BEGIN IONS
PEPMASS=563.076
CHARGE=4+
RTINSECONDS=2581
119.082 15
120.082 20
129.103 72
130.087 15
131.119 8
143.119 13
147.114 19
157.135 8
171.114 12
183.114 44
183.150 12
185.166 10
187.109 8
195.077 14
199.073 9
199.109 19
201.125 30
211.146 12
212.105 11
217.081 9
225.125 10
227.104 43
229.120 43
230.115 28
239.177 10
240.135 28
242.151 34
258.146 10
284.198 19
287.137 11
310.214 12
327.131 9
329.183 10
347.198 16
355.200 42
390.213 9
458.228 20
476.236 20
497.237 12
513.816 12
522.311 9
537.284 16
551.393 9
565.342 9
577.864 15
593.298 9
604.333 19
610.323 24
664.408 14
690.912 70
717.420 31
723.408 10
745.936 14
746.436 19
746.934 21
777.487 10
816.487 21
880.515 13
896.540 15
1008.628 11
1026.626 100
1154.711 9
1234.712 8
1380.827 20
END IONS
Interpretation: LDTQGLLQPEKPIVLKVDSR (90%)
Modifications: none | Molecular formula: C100H173N27O31 | Calculated mass: 2248.2791 Da | Intensity explained: 55% | Precursor neutral mass: 2248.275 Da
Identified fragments: y5 = 604.333, y6 = 717.420, y7 = 816.487, y9 = 1026.626, y9++ = 513.816, y10 = 1154.711, y10++ = 577.864, y12 = 1380.827, y12++ = 690.912, y16++ = 896.540, b2 = 229.120, b4 = 458.228, y4-NH3++ = 230.115, y9-H2O = 1008.628, y13-H2O++ = 745.936, y13-NH3++ = 746.436, b5-H2O = 497.237, b6-H2O = 610.323, b7-H2O = 723.408, a2 = 201.125, internal GL-CO = 143.119, internal GL = 171.114, internal PE-CO = 199.109, internal DT = 217.081, internal PE = 227.104, internal LQ = 242.151, internal PIV = 310.214, internal PIVLK = 551.393, y13-NH3++ 13C = 746.934

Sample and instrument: Source organism: Homo sapiens. The peptides result from digestion with trypsin. Fragmentation type: HCD.